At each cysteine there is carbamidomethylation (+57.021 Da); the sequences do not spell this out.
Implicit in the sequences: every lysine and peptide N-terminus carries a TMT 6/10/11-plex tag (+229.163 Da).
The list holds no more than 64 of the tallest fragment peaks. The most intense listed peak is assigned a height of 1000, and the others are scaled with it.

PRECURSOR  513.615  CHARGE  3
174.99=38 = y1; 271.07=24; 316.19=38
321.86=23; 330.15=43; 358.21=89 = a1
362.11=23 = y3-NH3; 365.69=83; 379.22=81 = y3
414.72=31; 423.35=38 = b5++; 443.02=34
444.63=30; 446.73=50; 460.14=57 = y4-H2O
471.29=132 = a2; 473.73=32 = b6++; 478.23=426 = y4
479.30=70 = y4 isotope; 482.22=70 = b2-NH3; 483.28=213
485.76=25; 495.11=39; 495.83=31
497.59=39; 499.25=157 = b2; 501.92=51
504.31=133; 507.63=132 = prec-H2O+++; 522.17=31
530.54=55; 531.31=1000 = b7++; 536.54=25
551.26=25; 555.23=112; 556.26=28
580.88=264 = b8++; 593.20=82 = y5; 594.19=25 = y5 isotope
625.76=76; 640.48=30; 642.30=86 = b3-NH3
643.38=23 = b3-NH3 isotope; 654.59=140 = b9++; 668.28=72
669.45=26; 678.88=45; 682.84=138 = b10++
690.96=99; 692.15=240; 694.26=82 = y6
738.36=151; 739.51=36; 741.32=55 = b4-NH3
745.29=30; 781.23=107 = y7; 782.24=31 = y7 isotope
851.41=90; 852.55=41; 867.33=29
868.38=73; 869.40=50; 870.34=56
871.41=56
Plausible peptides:
1. RICVSTDVFGR: 0.99
Calculated mass: 1537.8238 Da; Share of listed intensity explained: 59%; Cleavages seen: 8 of 10; Protein: ATP-dependent RNA helicase SUB2 (SUB2, Q07478); Position in protein: 358-368; Neutral mass: 1537.823 Da; Residues the ladder does not order: R1-I2, C3-V4

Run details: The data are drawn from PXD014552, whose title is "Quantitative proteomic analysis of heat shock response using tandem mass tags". organism=Saccharomyces cerevisiae. Yeast proteome changes during the heat shock response were quantified with TMT 2-plex labelling to assess the precision of peptide-level quantitation using multinotch MS3. Each labelled mix combines two conditions, was fractionated by basic-pH reversed-phase chromatography, and was analysed as a series of fractions; three such experiments were run. The sample: run type: fraction series; method: TMT 2-plex, multinotch SPS-MS3, Orbitrap Fusion; fraction: fraction 1. Fragments were measured at unit resolution, so match them within 0.5 m/z.